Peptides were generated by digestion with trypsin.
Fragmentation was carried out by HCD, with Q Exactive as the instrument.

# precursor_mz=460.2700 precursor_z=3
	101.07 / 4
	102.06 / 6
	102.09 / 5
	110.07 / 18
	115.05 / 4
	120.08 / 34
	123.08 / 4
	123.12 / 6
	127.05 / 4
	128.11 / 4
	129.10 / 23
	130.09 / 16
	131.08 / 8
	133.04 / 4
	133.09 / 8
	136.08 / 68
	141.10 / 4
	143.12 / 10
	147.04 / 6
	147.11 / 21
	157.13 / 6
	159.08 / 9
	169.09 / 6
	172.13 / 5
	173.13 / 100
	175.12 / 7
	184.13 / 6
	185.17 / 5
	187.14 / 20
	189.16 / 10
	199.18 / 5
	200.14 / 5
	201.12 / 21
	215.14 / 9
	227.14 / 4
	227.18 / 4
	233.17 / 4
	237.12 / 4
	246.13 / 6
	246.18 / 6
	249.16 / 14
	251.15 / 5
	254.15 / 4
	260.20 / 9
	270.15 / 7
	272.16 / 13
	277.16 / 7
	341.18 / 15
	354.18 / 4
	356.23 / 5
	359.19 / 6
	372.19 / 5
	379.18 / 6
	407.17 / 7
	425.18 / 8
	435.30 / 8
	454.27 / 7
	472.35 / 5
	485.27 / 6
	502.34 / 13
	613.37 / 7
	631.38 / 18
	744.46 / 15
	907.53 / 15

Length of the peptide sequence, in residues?
It has 11 residues.

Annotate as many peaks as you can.
147.11 [y1] | 260.20 [y2] | 502.34 [y3] | 631.38 [y4] | 744.46 [y5] | 907.53 [y6] | 454.27 [y6++] | 201.12 [b2] | 359.19 [b4] | 129.10 [y1-H2O] | 130.09 [y1-NH3] | 613.37 [y4-H2O] | 270.15 [b3-H2O] | 341.18 [b4-H2O] | 173.13 [a2] | 131.08 [internal-SA-CO] | 159.08 [internal-SA] | 249.16 [internal-IY-CO] | 254.15 [internal-LSA-H2O] | 272.16 [internal-LSA] | 277.16 [internal-IY] | 354.18 [internal-EK[GG]-H2O] | 356.23 [internal-K[GG]L] | 372.19 [internal-EK[GG]] | 485.27 [internal-LEK[GG]] | 102.06 [Imm-E] | 136.08 [Imm-Y]

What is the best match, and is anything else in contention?
SLSAIYLEK[GG]LK
Conf.: 0.99
Close rivals: none found

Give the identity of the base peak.
The ion at m/z 173.13 is a2, corresponding to the first 2 residues (SL), charge 1+, minus CO.